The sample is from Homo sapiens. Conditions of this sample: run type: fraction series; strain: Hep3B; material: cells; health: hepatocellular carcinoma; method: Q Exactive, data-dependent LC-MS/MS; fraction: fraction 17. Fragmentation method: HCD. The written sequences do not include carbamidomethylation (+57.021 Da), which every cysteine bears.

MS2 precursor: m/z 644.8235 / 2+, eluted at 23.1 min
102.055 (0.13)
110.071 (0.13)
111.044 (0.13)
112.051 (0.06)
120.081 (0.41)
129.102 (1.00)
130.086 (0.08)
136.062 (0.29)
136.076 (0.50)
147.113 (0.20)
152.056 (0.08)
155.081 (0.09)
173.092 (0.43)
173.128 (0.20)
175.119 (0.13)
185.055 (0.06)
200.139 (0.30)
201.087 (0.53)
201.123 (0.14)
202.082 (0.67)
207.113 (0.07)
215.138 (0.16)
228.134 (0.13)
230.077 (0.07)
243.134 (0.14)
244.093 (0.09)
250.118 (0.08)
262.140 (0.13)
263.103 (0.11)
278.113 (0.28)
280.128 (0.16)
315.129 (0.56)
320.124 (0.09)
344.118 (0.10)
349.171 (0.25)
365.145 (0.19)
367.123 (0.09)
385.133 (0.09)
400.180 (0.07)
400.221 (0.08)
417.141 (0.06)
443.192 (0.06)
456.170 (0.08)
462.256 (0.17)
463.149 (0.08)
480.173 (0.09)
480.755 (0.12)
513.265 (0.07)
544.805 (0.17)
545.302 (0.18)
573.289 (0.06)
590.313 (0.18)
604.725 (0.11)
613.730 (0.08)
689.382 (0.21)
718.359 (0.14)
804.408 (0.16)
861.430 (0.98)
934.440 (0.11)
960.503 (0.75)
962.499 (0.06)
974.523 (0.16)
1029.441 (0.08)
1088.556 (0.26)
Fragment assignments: y1+ (147.113) | y2+ (262.140) | y3+ (349.171) | y4+ (462.256) | y5+ (590.313) | y6+ (689.382) | y7+ (804.408) | y8+ (861.430) | y9+ (974.523) | y10+ (1088.556) | b2+ (201.087) | b3+ (315.129) | y1-H2O+ (129.102) | y1-NH3+ (130.086) | y5-NH3+ (573.289) | a2+ (173.092) | internal-NLGD (400.180) | imm E (102.055)
Possible identities: {"AENLGDVQISDK": "99%"}
Modifications: none
Chemical formula: C53H89N15O22
Error: +1.4 ppm
From protein: Mitochondrial disaggregase (CLPB, Q9H078)
Protein positions: 522-533
Protein's organism: Homo sapiens
Observed mass: 1287.632 Da